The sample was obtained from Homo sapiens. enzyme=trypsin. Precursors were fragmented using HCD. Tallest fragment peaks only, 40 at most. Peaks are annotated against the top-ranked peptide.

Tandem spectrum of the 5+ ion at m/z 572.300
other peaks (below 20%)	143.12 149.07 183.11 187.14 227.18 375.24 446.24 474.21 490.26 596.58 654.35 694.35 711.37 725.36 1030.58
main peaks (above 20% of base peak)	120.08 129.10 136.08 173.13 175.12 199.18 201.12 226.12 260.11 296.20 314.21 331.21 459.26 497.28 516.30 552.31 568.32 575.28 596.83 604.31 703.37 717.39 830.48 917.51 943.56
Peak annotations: 175.12 (y1+ +R); 331.21 (y3+ +GV); 446.24 (y4+ +D); 575.28 (y5+ +E); 703.37 (y6+ +K); 917.51 (y8+ +TL); 459.26 (y8++); 552.31 (y10++ +SV); 654.35 (y12++ +GF); 711.37 (y13++ +N); 260.11 (b2+ +MQ); 474.21 (b4+ +VD); 296.20 (int. VTL-H2O); 314.21 (int. VTL); 120.08 (F immonium); 136.08 (Y immonium)
Best hit: MQVDPQKYKGIFNGFSVTLKEDGVR at M+1
Confidence in the match: fairly confident, 85%
Alternatives: anything else - doubtful, 15%
Calculated mass: 2855.4640 Da
Share of listed intensity explained: 42%
Backbone bonds with an ion: 11 of 24